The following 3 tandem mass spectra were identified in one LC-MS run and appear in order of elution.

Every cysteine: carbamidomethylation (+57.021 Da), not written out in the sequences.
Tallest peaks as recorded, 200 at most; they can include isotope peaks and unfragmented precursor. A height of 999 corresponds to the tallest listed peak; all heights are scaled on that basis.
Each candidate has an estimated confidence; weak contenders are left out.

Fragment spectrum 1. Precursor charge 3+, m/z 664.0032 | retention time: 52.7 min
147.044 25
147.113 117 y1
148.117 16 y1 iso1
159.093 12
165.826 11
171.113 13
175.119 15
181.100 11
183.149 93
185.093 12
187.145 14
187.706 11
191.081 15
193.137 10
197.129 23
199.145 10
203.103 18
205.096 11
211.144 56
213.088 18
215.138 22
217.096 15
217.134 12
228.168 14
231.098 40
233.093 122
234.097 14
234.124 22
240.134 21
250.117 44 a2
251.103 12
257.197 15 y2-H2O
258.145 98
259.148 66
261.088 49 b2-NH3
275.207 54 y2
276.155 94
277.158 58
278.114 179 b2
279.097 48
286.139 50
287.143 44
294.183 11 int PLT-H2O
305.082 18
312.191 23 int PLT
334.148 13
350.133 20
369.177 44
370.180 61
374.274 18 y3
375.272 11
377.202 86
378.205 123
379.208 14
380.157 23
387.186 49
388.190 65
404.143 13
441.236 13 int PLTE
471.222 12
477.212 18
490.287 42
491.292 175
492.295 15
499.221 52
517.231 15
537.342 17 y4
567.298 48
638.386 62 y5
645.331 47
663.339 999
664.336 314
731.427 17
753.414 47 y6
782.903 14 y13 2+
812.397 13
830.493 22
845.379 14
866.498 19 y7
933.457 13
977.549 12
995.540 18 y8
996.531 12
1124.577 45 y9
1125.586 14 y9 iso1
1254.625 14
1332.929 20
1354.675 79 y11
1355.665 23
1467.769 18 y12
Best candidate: YNFPLTEEELDTYVKK picked at isotope +1 [0.99]
Organism: Sordaria macrospora

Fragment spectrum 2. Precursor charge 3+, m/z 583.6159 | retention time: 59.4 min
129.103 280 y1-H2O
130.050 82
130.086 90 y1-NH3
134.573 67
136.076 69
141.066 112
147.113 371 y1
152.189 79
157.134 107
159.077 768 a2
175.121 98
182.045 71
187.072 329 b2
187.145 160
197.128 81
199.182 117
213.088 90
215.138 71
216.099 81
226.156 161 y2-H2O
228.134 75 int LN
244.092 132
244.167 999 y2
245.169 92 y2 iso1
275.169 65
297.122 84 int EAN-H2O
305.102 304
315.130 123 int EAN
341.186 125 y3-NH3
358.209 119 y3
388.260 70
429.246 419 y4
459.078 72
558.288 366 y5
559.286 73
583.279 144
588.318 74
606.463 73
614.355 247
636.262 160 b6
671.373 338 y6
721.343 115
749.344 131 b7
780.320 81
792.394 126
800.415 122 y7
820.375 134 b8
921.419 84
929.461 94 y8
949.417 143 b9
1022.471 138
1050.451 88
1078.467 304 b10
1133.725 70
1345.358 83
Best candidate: DALNEALAEELEANPK, carrying a sodium ion in place of a proton (+21.982 Da) at an undetermined site [0.90]
Organism: Sordaria macrospora

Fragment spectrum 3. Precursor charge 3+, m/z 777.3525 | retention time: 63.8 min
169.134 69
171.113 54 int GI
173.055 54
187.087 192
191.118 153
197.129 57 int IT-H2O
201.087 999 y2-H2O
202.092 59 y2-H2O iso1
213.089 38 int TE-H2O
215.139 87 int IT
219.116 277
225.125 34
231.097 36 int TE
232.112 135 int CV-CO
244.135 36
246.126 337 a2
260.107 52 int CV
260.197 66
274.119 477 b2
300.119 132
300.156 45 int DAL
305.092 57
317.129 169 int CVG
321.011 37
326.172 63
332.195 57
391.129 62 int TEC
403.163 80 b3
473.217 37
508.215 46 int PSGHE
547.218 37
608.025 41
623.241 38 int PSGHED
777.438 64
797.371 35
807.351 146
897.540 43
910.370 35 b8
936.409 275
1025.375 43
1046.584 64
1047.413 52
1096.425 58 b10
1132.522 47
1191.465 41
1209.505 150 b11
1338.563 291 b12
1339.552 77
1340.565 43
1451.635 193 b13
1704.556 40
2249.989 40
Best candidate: SWEPSGHEDALEITECVGIEA picked at isotope +1 [0.90]
Organism: Sordaria macrospora

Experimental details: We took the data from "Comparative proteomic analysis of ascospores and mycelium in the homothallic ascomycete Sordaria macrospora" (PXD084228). The sample analysed here came from Sordaria macrospora. The sample: genotype: wild type; medium: SWG medium. Digestion enzyme: trypsin. Data were collected with HCD fragmentation on Q Exactive HF.